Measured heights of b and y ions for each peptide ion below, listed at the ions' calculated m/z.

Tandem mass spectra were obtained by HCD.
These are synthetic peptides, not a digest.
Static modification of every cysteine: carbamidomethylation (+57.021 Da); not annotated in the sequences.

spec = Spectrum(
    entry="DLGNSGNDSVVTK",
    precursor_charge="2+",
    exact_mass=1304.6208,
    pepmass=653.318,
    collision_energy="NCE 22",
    mz=[147.113, 229.118, 248.160, 286.140, 347.229, 400.183, 446.297, 453.730, 487.215, 510.751, 533.329, 539.262, 544.236, 595.804, 648.356, 658.279, 762.399, 773.306, 819.421, 860.338, 906.453, 959.406, 1020.496, 1058.475, 1077.517, 1159.523],
    intensity=[170, 681, 591, 243, 381, 375, 72, 45, 355, 173, 124, 1000, 45, 124, 141, 42, 147, 53, 770, 20, 873, 98, 254, 186, 900, 64],
    label=["y1", "b2", "y2", "b3", "y3", "b4", "y4", "y9(2+)", "b5", "y10(2+)", "y5", "y11(2+)", "b6", "y12(2+)", "y6", "b7", "y7", "b8", "y8", "b9", "y9", "b10", "y10", "b11", "y11", "b12"]
)

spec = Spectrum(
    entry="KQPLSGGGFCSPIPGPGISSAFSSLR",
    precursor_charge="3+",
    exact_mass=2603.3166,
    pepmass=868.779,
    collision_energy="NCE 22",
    mz=[175.119, 257.161, 375.235, 462.267, 467.298, 516.750, 560.266, 561.301, 589.812, 608.793, 638.338, 665.335, 680.373, 713.861, 725.394, 742.372, 743.407, 767.405, 786.923, 819.409, 854.437, 872.462, 875.951, 1024.542, 1032.493, 1069.520, 1119.525, 1121.595, 1174.589, 1178.616, 1275.669, 1329.662, 1388.753, 1483.736, 1485.806],
    intensity=[4, 4, 4, 6, 7, 4, 19, 73, 7, 66, 1000, 114, 5, 15, 3, 33, 28, 16, 11, 7, 52, 6, 25, 6, 14, 7, 38, 38, 12, 24, 216, 289, 4, 9, 7],
    label=["y1", "b2", "y3", "y4", "b4", "b10(2+)", "b11(2+)", "y11(2+)", "y12(2+)", "b12(2+)", "y13(2+)", "b13(2+)", "y6", "b14(2+)", "b8", "b15(2+)", "y15(2+)", "y7", "y16(2+)", "b17(2+)", "y8", "b9", "b18(2+)", "y10", "b10", "y22(2+)", "b11", "y11", "y24(2+)", "y12", "y13", "b13", "y14", "b15", "y15"]
)

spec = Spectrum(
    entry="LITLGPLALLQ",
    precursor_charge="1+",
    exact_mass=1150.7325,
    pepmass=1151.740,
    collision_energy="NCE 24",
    mz=[147.076, 227.175, 260.160, 328.223, 373.245, 441.307, 444.282, 498.329, 557.366, 595.381, 654.419, 708.465, 711.440, 779.503, 824.524, 892.587, 925.572, 1005.671, 1038.656],
    intensity=[16, 16, 23, 59, 42, 59, 59, 139, 4, 95, 695, 264, 821, 1000, 173, 883, 219, 472, 4],
    label=["y1", "b2", "y2", "b3", "y3", "b4", "y4", "b5", "y5", "b6", "y6", "b7", "y7", "b8", "y8", "b9", "y9", "b10", "y10"]
)